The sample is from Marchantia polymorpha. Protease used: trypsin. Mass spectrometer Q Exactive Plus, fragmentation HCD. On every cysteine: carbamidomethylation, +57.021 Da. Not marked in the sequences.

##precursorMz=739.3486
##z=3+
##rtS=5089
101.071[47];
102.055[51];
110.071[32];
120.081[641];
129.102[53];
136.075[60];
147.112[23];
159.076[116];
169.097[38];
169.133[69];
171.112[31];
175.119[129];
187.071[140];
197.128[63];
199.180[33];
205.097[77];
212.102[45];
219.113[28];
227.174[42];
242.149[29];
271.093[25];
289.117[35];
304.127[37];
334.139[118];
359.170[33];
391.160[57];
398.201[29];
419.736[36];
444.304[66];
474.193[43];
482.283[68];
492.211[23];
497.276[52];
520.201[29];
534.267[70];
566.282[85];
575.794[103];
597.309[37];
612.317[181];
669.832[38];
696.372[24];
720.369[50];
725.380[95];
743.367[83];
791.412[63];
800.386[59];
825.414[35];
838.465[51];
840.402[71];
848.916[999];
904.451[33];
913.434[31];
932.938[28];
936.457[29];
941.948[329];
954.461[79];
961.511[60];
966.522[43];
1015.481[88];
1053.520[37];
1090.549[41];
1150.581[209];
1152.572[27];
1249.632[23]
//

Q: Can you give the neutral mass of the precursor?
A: In daltons, 2215.024, from (m/z − 1.00728) × 3.

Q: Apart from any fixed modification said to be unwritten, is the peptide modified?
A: The answer is no.

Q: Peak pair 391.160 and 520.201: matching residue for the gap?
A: Subtraction gives 129.041, which matches the residue mass of glutamate (E) (129.043).

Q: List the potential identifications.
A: DAFGEPNFDTEAYISDLRR
Estimated probability: 99%
Not ruled out: -

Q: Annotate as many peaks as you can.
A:
102.06  imm E
120.08  imm F
136.08  imm Y
159.08  a2
175.12  y1
187.07  b2
205.10  internal FG
212.10  internal PN
219.11  internal AF
334.14  b3
359.17  internal PNF
391.16  b4
444.30  y3
474.19  internal PNFD
492.21  a5
497.28  y8²⁺
520.20  b5
612.32  y10²⁺
669.83  y11²⁺
743.37  y12²⁺
800.39  y13²⁺
840.40  y14-NH3²⁺
848.92  y14²⁺
913.43  y15²⁺
932.94  y16-H2O²⁺
941.95  y16²⁺
1015.48  y17²⁺

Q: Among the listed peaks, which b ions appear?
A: b2, b3, b4 and b5.

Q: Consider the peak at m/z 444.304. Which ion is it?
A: The peak at m/z 444.304 is the ion y3, which here means the last 3 residues (LRR), charge 1+.

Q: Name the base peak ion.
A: The peak at m/z 848.916 comes from y14²⁺, that is, the last 14 residues (PNFDTEAYISDLRR), charge 2+.

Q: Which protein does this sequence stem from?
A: Conserved oligomeric Golgi complex subunit 2 (AXG93_2852s1110, A0A176WM95), residues 36 to 54; the same sequence is also encoded elsewhere (other genes: 1).